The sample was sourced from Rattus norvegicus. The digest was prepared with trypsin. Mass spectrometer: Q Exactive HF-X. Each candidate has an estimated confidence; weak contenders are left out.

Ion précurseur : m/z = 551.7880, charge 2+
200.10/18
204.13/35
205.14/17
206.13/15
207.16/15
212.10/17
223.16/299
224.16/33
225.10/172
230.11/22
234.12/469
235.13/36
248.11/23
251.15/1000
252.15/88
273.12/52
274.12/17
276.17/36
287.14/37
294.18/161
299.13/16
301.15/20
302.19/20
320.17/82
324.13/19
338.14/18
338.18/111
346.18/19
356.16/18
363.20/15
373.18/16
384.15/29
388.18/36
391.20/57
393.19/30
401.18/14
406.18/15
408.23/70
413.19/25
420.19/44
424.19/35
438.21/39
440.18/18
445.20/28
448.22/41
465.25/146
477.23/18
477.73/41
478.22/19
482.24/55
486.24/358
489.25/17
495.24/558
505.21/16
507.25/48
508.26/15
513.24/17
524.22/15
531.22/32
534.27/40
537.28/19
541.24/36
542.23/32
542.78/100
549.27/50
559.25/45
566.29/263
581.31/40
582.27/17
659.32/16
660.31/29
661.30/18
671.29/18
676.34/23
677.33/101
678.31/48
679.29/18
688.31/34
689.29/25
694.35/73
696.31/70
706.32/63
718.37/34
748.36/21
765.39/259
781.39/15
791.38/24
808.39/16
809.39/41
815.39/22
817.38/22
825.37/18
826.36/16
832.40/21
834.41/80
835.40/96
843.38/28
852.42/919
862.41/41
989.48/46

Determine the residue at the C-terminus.
K = lysine.

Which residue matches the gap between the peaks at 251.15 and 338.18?
A difference of 87.03 is observed; it matches serine (S), residue mass 87.03.

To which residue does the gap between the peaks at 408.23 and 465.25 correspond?
The gap amounts to 57.02; the matching residue is glycine (G) at residue mass 57.02.

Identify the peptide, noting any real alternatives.
IHSAQTGNFK, confident, 99%

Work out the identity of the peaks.
* 225.10 = internal HS
* 251.15 = b2
* 273.12 = internal TGN
* 276.17 = y2-H2O
* 294.18 = y2
* 301.15 = internal AQT
* 320.17 = b3-H2O
* 338.18 = b3
* 388.18 = internal SAQT
* 391.20 = y3-NH3
* 401.18 = internal QTGN
* 408.23 = y3
* 420.19 = internal TGNF
* 424.19 = internal HSAQ
* 448.22 = y4-NH3
* 465.25 = y4
* 486.24 = y9-H2O++
* 495.24 = y9++
* 537.28 = b5
* 542.78 = parent-H2O++
* 549.27 = y5-NH3
* 566.29 = y5
* 676.34 = y6-H2O
* 677.33 = b7-H2O
* 678.31 = b7-NH3
* 694.35 = y6
* 748.36 = y7-NH3
* 765.39 = y7
* 781.39 = a8
* 791.38 = b8-H2O
* 809.39 = b8
* 834.41 = y8-H2O
* 835.40 = y8-NH3
* 852.42 = y8
* 989.48 = y9

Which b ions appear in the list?
b2, b3, b5 and b8.